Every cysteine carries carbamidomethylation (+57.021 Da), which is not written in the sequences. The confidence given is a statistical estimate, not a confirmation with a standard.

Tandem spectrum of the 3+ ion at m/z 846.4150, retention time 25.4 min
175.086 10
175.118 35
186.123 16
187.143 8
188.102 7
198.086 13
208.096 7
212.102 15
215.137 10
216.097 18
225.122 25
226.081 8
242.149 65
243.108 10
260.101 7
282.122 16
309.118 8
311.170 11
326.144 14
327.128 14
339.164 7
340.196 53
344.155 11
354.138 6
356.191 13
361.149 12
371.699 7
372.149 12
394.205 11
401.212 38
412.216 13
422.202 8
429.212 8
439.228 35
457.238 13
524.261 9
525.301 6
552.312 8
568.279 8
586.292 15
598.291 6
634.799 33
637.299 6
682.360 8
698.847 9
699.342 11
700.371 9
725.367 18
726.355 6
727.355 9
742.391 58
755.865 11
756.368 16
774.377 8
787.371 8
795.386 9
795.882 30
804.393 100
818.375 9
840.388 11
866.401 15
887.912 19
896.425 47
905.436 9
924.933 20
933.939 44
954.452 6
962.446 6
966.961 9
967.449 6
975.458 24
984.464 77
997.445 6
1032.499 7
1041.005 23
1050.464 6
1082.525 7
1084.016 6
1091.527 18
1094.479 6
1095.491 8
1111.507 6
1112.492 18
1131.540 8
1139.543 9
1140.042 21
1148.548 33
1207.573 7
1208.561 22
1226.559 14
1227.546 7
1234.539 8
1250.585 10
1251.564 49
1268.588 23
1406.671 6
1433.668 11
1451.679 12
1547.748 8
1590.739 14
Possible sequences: {"LQNTITGW[Oxidation]PGGKPNAEDANRPER": "90%"}
Mods: oxidation on W8 | Elemental formula: C107H169N35O37 | Calculated mass: 2536.2419 Da | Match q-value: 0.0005 | Protein: Glucosamine-6-phosphate deaminase (Fjoh_2381, A5FHB8) | Position in protein: 333-355 | Taxon: Flavobacterium johnsoniae | Measured neutral mass: 2536.223 Da | Residues whose order the peaks leave open: L1-Q2, T6-G7, P13-E16, N19-R20, P21-E22
Peak assignments:
ion	m/z
y15++	804.393
y18++	984.464
b2	242.149
y6	742.391
internal KPN	340.196
y11-NH3	1251.564
y16-H2O++	896.425
b18++	933.939
y3	401.212
y1	175.118
b4-H2O	439.228
y21++	1148.548
y11++	634.799
y15-NH3++	795.882
b2-NH3	225.122
y18-H2O++	975.458
y11	1268.588
y19++	1041.005
y21-NH3++	1140.042
b18-H2O++	924.933
internal NT	216.097
y20++	1091.527
y6-NH3	725.367
y14++ iso1	756.368
internal GK	186.123
internal PN	212.102
internal QNT-H2O	326.144
y15-NH3	1590.739
b3	356.191
internal NT-H2O	198.086
b4	457.238
internal TGW[Oxidation]	361.149
y14++	755.865
y7-NH3	840.388
internal QNT	344.155
y12++ iso1	699.342
internal TI	215.137
y11-H2O	1250.585
internal QN	243.108
y16++	905.436
y12++	698.847
y13++	727.355
y15-H2O++	795.386
y21-H2O++	1139.543
internal TI-CO	187.143
y7++	429.212
b5-H2O	552.312
internal GW[Oxidation]	260.101
internal NT-CO	188.102
y19-NH3++	1032.499
y20-H2O++	1082.525
y6++	371.699
b3-NH3	339.164

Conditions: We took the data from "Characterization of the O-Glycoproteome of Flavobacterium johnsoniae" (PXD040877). The sample originates from Flavobacterium johnsoniae UW101. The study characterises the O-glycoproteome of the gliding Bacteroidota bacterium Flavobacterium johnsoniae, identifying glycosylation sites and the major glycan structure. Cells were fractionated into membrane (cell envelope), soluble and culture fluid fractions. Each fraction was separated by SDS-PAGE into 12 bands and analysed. Experimental condition: strain: UW101; material: soluble fraction; extract: SDS-PAGE gel bands, trypsin digest. The sample was digested using trypsin. Run on Orbitrap Fusion Lumos.